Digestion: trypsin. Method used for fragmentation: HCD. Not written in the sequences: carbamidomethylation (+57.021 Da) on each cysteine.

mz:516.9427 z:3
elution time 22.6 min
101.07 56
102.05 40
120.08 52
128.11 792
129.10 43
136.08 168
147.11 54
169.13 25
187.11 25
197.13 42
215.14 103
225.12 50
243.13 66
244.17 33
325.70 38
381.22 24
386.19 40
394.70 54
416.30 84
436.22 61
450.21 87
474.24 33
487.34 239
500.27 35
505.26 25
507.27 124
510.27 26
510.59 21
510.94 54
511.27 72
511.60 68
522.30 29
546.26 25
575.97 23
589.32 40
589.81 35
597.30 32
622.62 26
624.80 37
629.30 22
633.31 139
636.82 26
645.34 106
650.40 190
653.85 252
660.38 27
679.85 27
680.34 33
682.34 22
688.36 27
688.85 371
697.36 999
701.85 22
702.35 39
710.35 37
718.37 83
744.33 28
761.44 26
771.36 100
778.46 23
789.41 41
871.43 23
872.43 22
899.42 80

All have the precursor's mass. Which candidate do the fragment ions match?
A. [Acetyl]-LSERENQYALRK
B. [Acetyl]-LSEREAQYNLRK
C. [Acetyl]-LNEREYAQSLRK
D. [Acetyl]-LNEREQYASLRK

A.

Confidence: 0.99
Peak assignments: Q immonium (101.07) | E immonium (102.05) | a1 (128.11) | y1-H2O (129.10) | Y immonium (136.08) | y1 (147.11) | a2 (215.14) | b2-H2O (225.12) | b2 (243.13) | y4++ (244.17) | y5++ (325.70) | y6-NH3++ (381.22) | b6++ (386.19) | y3 (416.30) | b7++ (450.21) | y4 (487.34) | b4-H2O (510.27) | precursor-H2O+++ (510.94) | y8++ (511.27) | y9++ (589.32) | y10-NH3++ (645.34) | y5 (650.40) | y10++ (653.85) | y11-H2O++ (688.36) | y11-NH3++ (688.85) | y11++ (697.36) | b11++ (701.85) | y6-NH3 (761.44) | b6 (771.36) | y6 (778.46) | a7 (871.43) | b7 (899.42)